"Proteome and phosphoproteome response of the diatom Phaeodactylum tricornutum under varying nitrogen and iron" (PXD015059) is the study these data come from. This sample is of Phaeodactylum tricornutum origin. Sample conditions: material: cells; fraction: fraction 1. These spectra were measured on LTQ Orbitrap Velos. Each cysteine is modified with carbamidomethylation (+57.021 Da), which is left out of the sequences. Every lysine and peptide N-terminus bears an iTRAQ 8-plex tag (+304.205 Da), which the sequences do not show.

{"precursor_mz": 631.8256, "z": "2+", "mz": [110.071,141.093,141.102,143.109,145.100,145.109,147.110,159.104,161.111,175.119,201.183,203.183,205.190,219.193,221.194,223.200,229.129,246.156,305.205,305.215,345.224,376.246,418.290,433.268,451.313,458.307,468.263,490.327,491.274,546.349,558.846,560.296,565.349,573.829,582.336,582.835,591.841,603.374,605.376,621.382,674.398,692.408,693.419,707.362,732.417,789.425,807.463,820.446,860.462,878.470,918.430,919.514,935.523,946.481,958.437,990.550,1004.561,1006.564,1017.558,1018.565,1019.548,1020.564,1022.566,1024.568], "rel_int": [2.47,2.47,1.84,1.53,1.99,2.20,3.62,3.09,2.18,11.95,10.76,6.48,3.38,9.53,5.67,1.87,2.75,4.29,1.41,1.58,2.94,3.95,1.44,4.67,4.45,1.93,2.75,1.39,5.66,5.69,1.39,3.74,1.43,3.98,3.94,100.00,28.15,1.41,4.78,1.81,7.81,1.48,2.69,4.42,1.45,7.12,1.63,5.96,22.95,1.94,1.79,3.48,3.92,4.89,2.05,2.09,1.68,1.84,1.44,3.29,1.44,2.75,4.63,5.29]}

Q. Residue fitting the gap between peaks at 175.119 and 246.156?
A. The step is 71.037; alanine (A) has residue mass 71.037 and matches it.

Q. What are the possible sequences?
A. ADS(ph)FLVAR (confidence 99%)

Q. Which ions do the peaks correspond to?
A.
y1 175.119
y2-NH3 229.129
y2 246.156
whole tag 305.215
y3 345.224
b1 376.246
y4 458.307
b2 491.274
b3-H3PO4 560.296
precursor-H3PO4^2 582.835
y5 605.376
y6-H3PO4 674.398
b4-H3PO4 707.362
y7-H3PO4 789.425
b5-H3PO4 820.446
b5 918.430
b6-H3PO4 919.514
b7-H3PO4 990.550

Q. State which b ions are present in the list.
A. b1, b2 and b5.